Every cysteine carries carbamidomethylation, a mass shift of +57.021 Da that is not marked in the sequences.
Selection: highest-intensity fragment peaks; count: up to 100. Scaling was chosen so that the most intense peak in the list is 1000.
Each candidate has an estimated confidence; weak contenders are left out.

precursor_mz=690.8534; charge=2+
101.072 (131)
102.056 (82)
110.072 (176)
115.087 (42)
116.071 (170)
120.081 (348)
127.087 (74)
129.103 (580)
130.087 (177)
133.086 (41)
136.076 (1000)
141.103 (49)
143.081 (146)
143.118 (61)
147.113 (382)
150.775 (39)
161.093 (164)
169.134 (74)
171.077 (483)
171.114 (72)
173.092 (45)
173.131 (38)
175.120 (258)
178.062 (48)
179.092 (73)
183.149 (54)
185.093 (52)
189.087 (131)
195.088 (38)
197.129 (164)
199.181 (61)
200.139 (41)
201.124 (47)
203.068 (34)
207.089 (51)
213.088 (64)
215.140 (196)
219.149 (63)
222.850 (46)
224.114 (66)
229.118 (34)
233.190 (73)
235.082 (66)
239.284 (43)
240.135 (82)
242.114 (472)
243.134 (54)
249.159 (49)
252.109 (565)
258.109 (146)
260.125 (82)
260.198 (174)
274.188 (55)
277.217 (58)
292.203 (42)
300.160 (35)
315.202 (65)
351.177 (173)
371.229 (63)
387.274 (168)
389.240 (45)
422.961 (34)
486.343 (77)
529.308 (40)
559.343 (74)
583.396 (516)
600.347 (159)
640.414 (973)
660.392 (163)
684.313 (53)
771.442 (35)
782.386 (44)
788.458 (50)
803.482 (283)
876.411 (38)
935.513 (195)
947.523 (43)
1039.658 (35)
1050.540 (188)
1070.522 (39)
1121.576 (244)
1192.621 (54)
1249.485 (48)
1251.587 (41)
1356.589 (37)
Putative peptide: STAADFQTAVEIK
Estimated confidence: very strong, 99%
Alternative assignments: none
Mods: none
Molecular formula: C60H97N15O22
Calculated mass: 1379.6933 Da
Error: -0.7 ppm
Share of listed intensity explained: 37%
Backbone bonds with an ion: 10 of 12
Precursor neutral mass: 1379.692 Da
Specificity: one end was not made by the enzyme
Order not shown by the fragments: S1-T2, A9-V10
Fragment assignments:
147.113: y1+
260.198: y2+
389.240: y3+
559.343: y5+
660.392: y6+
788.458: y7+
935.513: y8+
1050.540: y9+
1121.576: y10+
1192.621: y11+
189.087: b2+
260.125: b3+
129.103: y1-H2O+
130.087: y1-NH3+
371.229: y3-H2O+
171.077: b2-H2O+
242.114: b3-H2O+
161.093: a2+
258.109: internal-AAD
101.072: immonium Q
102.056: immonium E
120.081: immonium F

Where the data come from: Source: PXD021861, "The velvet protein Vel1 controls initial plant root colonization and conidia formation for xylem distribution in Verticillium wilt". The sample under study is from Verticillium dahliae JR2. Digestion of the proteins employed trypsin. The instrument used was Q Exactive HF. Fragment peaks have been charge-reduced to 1+ wherever their charge could be determined.